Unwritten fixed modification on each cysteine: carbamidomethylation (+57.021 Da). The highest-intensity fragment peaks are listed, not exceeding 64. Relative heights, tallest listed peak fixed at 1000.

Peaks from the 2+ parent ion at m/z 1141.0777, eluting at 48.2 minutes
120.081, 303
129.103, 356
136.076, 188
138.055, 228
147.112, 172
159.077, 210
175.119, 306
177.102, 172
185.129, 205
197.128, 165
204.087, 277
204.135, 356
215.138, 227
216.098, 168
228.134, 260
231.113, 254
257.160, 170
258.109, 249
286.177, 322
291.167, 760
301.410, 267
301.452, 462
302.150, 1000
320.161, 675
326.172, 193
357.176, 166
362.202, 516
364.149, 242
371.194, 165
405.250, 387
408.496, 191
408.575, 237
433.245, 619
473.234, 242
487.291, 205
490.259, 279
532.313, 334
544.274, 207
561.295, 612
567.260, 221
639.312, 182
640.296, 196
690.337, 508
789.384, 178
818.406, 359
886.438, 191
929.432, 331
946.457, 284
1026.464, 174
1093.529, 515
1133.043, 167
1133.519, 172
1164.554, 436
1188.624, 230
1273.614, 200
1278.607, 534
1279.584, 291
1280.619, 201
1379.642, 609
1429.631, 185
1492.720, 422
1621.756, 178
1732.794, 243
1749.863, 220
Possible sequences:
  FTALVQELTNAFQQEAQASGK (firm, 99%)
Molecular formula: C100H157N27O34 | Matched intensity: 72% | Bonds covered: 18 of 20 | Order not shown by the fragments: F1-A3
Annotation: Imm-F = 120.081, y(1)-H2O = 129.103, y(1) = 147.112, AS internal = 159.077, AL internal = 185.129, LT-H2O internal = 197.128, y(2) = 204.135, LT internal = 215.138, TN internal = 216.098, VQ internal = 228.134, b(2)-H2O = 231.113, QE internal = 258.109, TAL internal = 286.177, y(3) = 291.167, b(3)-H2O = 302.150, b(3) = 320.161, VQE internal = 357.176, y(4) = 362.202, QEL internal = 371.194, a(4) = 405.250, b(4) = 433.245, y(5)-NH3 = 473.234, y(5) = 490.259, b(5) = 532.313, y(6)-NH3 = 544.274, y(6) = 561.295, y(7) = 690.337, y(8) = 818.406, y(9)-NH3 = 929.432, y(9) = 946.457, y(10) = 1093.529, y(11) = 1164.554, b(11) = 1188.624, y(12) = 1278.607, y(13) = 1379.642, y(14) = 1492.720, y(15) = 1621.756, y(16)-NH3 = 1732.794, y(16) = 1749.863

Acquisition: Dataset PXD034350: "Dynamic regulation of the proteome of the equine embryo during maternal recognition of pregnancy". Material from Equus caballus was analysed. The study examines how the proteome and transcriptome of the equine embryo change during maternal recognition of pregnancy. Embryos were collected by uterine flushing from mares on days 10 to 13 after ovulation, and proteins were compared mainly between small (≤5 mm) and large (≥7 mm) embryos. Peptides were generated by digestion with trypsin. Note that the data were acquired on Q Exactive HF with HCD fragmentation.